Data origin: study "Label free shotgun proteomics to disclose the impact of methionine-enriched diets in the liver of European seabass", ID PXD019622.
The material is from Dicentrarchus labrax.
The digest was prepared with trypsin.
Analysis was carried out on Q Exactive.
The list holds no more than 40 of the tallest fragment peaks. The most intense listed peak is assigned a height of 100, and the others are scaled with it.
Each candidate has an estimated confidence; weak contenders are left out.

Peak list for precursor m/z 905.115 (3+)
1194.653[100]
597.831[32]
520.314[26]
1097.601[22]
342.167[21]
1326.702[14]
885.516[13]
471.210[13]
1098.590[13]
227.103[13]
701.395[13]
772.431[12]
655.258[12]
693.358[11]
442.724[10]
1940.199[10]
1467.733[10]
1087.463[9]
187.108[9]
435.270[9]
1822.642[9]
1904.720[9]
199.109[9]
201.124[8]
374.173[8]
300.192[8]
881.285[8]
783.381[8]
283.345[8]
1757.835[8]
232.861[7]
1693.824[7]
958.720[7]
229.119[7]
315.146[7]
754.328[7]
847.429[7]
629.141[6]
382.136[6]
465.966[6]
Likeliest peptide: SVLEDMEDSVLAVMPPDIAAEAAALR
How sure: fairly high, 90%
Alternatives: none
Formula: C116H193N29O41S2 | Backbone bonds with an ion: 7 of 25 | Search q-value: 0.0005 | Taxon: Dicentrarchus labrax | Observed mass: 2712.323 Da
Assignments: b2 187.11, int. DI-28 201.12, int. DI 229.12, b3 300.19, y12^2 597.83, y7 701.40, y8 772.43, y9 885.52, b10-18 1087.46, y11 1097.60, y12 1194.65